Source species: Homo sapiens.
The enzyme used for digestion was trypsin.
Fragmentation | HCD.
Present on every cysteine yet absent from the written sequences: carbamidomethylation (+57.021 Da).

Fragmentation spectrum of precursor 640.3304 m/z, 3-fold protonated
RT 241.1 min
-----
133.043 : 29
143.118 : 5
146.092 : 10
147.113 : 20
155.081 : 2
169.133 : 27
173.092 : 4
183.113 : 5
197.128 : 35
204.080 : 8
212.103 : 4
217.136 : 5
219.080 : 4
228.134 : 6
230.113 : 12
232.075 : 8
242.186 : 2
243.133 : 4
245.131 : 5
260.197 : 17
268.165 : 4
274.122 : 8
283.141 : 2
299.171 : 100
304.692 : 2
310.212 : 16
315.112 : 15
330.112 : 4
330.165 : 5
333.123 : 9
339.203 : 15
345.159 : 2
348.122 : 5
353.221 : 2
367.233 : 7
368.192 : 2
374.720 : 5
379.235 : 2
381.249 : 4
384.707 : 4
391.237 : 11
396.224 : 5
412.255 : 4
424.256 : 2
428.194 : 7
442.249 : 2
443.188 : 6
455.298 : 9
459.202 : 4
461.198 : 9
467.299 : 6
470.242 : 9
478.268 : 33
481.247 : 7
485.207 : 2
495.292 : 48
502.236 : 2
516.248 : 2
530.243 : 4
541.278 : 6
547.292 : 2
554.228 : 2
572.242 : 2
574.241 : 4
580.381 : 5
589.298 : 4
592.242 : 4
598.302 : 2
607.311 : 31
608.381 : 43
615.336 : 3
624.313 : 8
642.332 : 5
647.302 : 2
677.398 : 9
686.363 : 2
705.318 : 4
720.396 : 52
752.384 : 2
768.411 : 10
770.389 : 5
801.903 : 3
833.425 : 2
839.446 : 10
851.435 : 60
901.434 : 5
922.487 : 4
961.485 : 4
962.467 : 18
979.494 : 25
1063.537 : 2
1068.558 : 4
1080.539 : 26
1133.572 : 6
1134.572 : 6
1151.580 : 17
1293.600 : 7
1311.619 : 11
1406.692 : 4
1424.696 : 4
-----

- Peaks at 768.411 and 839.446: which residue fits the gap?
  It works out to 71.035, which fits alanine (A) (residue mass 71.037).

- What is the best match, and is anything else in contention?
  [+42.0106]-AGKPVICATQMLESMIK [99%]

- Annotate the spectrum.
  133.043 [C(cam) immonium], 147.113 [y1], 155.081 [int. AT-18], 169.133 [int. PV-28], 173.092 [int. AT], 197.128 [int. PV], 204.080 [int. CA-28], 212.103 [int. TQ-18], 217.136 [int. ML-28], 219.080 [int. SM], 230.113 [int. TQ], 232.075 [int. CA], 242.186 [y2-18], 243.133 [int. LE], 245.131 [int. ML], 260.197 [y2], 274.122 [int. IC], 299.171 [b3], 304.692 [b6^2], 310.212 [int. PVI], 315.112 [int. CAT-18], 330.112 [int. ESM-18], 330.165 [int. LES], 333.123 [int. CAT], 345.159 [int. ICA], 348.122 [int. ESM], 384.707 [b7^2], 391.237 [y3], 396.224 [b4], 467.299 [a5], 470.242 [int. PVIC], 478.268 [y4], 481.247 [y8-18^2], 495.292 [b5], 502.236 [int. QMLE], 541.278 [int. PVICA], 580.381 [a6], 589.298 [y5-18], 607.311 [y5], 608.381 [b6], 642.332 [int. PVICAT], 647.302 [y11-18^2], 720.396 [y6], 768.411 [b7], 801.903 [y14-18^2], 833.425 [y7-18], 839.446 [b8], 851.435 [y7], 922.487 [b9-18], 961.485 [y8-18], 962.467 [y8-17], 979.494 [y8], 1068.558 [b10], 1080.539 [y9], 1133.572 [y10-18], 1134.572 [y10-18 iso1], 1151.580 [y10], 1293.600 [y11-18], 1311.619 [y11], 1406.692 [y12-18], 1424.696 [y12]

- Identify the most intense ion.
  m/z 299.171 represents b3, namely the first 3 residues (AGK), charge 1+.

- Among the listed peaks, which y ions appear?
  y1, y2, y3, y4, y5, y6, y7, y8, y9, y10, y11 and y12.

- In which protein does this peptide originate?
  Pyruvate kinase PKM (PKM, P14618), residues 320 to 336.

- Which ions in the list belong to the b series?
  b3, b4, b5, b6, b7, b8 and b10.